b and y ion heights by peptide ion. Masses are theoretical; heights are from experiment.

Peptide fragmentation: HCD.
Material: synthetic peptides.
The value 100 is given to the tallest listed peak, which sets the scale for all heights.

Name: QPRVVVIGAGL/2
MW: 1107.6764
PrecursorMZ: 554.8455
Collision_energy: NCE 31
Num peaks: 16
132.102 39 y1
189.123 100 y2
260.160 10 y3
290.682 3 b5^2
317.182 13 y4
340.216 6 b6^2
396.758 3 b7^2
425.269 14 b8^2
430.266 11 y5
481.288 2 b4
580.357 15 b5
679.425 60 b6
792.509 50 b7
849.531 64 b8
920.568 46 b9
977.589 34 b10

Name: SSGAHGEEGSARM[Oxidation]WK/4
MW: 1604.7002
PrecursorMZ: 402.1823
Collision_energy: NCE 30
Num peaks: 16
147.113 33 y1
175.071 22 b2
333.192 6 y2
426.213 24 y7^2
435.200 100 y11^3
458.879 15 y12^3
477.886 63 y13^3
480.228 6 y3
490.735 13 y8^2
506.897 61 y14^3
555.256 5 y9^2
583.767 83 y10^2
652.296 28 y11^2
707.366 6 y5
851.419 7 y7
980.462 4 y8

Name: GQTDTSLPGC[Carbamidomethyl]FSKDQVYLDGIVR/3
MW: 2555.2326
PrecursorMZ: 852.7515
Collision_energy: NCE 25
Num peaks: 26
175.119 3 y1
186.087 16 b2
287.135 6 b3
402.162 3 b4
444.293 7 y4
503.210 4 b5
559.320 4 y5
590.242 3 b6
653.362 2 y11^2
672.404 4 y6
696.878 3 y12^2
703.326 9 b7
770.412 2 y13^2
835.467 18 y7
850.427 1 y14^2
861.394 3 b16^2
878.938 4 y15^2
927.464 100 y16^2
934.536 4 y8
984.006 11 y17^2
1027.522 17 y18^2
1062.594 2 y9
1078.046 16 y19^2
1135.560 17 y20^2
1177.621 4 y10
1186.084 31 y21^2

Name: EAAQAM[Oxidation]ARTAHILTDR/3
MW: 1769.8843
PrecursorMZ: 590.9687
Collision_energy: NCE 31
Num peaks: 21
175.119 57 y1
201.087 32 b2
272.124 6 b3
377.714 21 y6^2
391.194 16 y3
400.183 4 b4
413.233 5 y7^2
471.220 6 b5
504.278 64 y4
541.807 10 y9^2
577.325 27 y10^2
617.362 51 y5
634.314 5 b12^2
650.843 40 y11^2
686.362 100 y12^2
741.380 6 b14^2
750.391 53 y13^2
754.421 72 y6
785.910 76 y14^2
821.428 10 y15^2
1017.478 9 b10

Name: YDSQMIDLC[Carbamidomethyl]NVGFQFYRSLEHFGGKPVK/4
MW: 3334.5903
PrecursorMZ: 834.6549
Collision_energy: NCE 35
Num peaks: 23
147.113 50 y1
279.098 92 b2
343.234 64 y3
366.130 13 b3
435.253 13 y8^2
494.188 24 b4
585.372 33 y6
625.229 22 b5
699.374 9 y18^3
732.440 26 y7
790.732 13 y20^3
828.427 22 y21^3
832.949 21 y14^2
869.499 21 y8
896.978 13 y15^2
970.513 27 y16^2
998.542 16 y9
999.023 100 y17^2
1048.557 34 y18^2
1105.579 36 y19^2
1185.594 40 y20^2
1242.136 14 y21^2
1299.650 33 y22^2

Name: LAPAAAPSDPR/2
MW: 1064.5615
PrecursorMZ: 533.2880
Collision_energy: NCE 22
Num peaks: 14
185.128 5 b2
272.172 23 y2
282.181 1 b3
353.218 2 b4
424.255 4 b5
441.227 100 y9^2
476.746 3 y10^2
495.293 6 b6
571.283 11 y5
642.321 8 y6
713.358 5 y7
784.395 2 y8
794.404 4 b9
881.448 4 y9

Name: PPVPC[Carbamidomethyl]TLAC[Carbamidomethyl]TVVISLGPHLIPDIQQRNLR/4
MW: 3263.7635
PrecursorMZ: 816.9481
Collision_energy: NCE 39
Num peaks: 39
175.119 62 y1
195.113 25 b2
288.203 9 y2
294.181 43 b3
348.197 11 y8^3
402.246 11 y3
464.278 100 y7^2
501.623 22 y12^3
533.974 13 y13^3
551.265 8 b5
552.981 10 y14^3
570.318 48 y9^2
590.676 10 y15^3
619.687 18 y16^3
626.860 52 y10^2
652.312 31 b6
657.381 13 y17^3
683.402 52 y11^2
690.404 13 y18^3
751.931 28 y12^2
765.396 43 b7
800.458 63 y13^2
828.968 100 y14^2
836.433 47 b8
885.510 41 y15^2
927.548 35 y7
929.026 81 y16^2
950.495 8 b18^2
985.568 66 y17^2
996.464 18 b9
1035.103 46 y18^2
1084.637 12 y19^2
1097.512 37 b10
1139.628 26 y9
1196.580 28 b11
1215.176 7 y21^2
1250.694 14 y22^2
1295.649 17 b12
1365.796 6 y11

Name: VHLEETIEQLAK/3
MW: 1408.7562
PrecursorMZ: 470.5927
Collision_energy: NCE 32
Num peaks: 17
147.113 28 y1
218.150 32 y2
237.135 44 b2
240.134 3 b4^2
331.234 23 y3
350.219 32 b3
351.213 10 y6^2
355.179 2 b6^2
459.293 18 y4
479.261 24 b4
588.335 100 y5
608.304 37 b5
701.419 24 y6
709.352 46 b6
802.467 4 y7
822.436 4 b7
1079.537 2 b9

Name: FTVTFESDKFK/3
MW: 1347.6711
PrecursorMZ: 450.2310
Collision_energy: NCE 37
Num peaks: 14
147.113 40 y1
249.123 100 b2
294.181 51 y2
312.671 2 y5^2
348.192 3 b3
422.276 50 y3
449.239 4 b4
450.727 12 y7^2
501.251 8 y8^2
537.303 19 y4
624.335 68 y5
753.378 66 y6
900.446 40 y7
1001.494 37 y8

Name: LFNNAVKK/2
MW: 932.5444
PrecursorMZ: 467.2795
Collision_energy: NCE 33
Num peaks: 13
147.113 50 y1
261.160 21 b2
275.208 49 y2
337.203 6 y6^2
374.276 17 y3
375.203 4 b3
410.737 26 y7^2
445.313 14 y4
489.246 2 b4
559.356 21 y5
560.283 7 b5
673.399 100 y6
820.468 61 y7

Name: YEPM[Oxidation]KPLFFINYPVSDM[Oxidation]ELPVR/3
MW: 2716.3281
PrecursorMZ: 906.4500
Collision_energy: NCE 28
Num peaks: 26
175.119 6 y1
293.113 24 b2
371.240 30 y3
484.324 5 y4
537.201 3 b4
579.795 68 y10^2
585.289 7 b9^2
613.367 4 y5
641.831 4 b10^2
661.326 19 y11^2
698.852 10 b11^2
760.402 7 y6
780.384 10 b12^2
875.429 13 y7
875.433 13 b7
878.444 6 b14^2
962.461 31 y8
1022.502 6 b8
1061.530 13 y9
1158.582 100 y10
1169.570 7 b9
1213.118 13 y20^2
1321.646 12 y11
1396.697 7 b11
1435.689 12 y12
1559.760 8 b12

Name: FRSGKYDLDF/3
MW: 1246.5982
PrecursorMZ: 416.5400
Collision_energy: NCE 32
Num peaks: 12
166.086 100 y1
281.113 9 y2
288.666 2 b5^2
304.177 6 b2
370.198 7 b6^2
427.711 40 b7^2
448.230 6 b4
484.253 6 b8^2
541.767 12 b9^2
576.325 22 b5
739.389 9 b6
854.416 23 b7

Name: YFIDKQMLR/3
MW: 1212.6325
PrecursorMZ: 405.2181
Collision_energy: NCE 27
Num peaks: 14
175.119 19 y1
274.155 1 y4^2
288.203 16 y2
311.139 16 b2
338.202 37 y5^2
395.716 57 y6^2
419.243 42 y3
452.258 98 y7^2
525.792 100 y8^2
539.250 2 b4
547.302 68 y4
675.397 40 y5
790.424 93 y6
903.508 4 y7